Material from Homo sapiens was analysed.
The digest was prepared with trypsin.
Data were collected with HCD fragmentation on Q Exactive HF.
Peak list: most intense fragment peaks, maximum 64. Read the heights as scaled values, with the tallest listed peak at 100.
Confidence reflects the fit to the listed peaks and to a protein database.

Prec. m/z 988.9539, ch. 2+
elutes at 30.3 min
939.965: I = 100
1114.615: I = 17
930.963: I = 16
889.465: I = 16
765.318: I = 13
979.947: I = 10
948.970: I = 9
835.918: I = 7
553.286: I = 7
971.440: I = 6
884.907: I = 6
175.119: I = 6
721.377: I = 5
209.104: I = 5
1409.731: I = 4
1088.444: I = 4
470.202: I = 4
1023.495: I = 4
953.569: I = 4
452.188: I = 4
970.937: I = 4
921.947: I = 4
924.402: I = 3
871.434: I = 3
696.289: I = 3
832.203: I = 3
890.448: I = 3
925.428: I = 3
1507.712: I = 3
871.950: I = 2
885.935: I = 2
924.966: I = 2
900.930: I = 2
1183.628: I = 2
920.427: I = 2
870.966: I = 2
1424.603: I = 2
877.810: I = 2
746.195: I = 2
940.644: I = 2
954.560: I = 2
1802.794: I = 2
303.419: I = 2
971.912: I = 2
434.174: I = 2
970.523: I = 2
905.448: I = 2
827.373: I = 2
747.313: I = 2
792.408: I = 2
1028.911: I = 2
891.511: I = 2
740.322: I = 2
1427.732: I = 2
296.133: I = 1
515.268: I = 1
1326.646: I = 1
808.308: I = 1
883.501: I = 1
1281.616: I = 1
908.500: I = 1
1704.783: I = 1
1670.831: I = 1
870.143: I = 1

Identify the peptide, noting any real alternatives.
HASSSPES(+79.97)PKPAPAPGSHR
Estimated probability: 99%

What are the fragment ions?
| m/z | ion |
|---|---|
| 175.12 | y1 |
| 553.29 | y5 |
| 721.38 | y7 |
| 792.41 | y8 |
| 889.47 | y9 |
| 1114.62 | y11 |
| 1281.62 | y12 |
| 1507.71 | y14 |
| 884.91 | y17 2+ |
| 920.43 | y18 2+ |
| 209.10 | b2 |
| 296.13 | b3 |
| 470.20 | b5 |
| 696.29 | b7 |
| 1088.44 | b10 |
| 1802.79 | b18 |
| 1183.63 | y12-H3PO4 |
| 1409.73 | y14-H3PO4 |
| 1670.83 | y17-H3PO4 |
| 835.92 | y17-H3PO4 2+ |
| 871.43 | y18-H3PO4 2+ |
| 452.19 | b5-H2O |
| 765.32 | b8-H3PO4 |
| 1326.65 | b14-H3PO4 |
| 939.97 | prec-H3PO4 2+ |
| 979.95 | prec-H2O 2+ |

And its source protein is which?
Serine/arginine repetitive matrix protein 2 (SRRM2, Q9UQ35), residues 433 to 451.

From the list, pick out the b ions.
b2, b3, b5, b7, b10 and b18.

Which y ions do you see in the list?
y1, y5, y7, y8, y9, y11, y12, y14, y17 and y18.

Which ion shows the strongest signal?
m/z 939.965 represents prec-H3PO4 2+, namely the whole peptide after loss of phosphoric acid.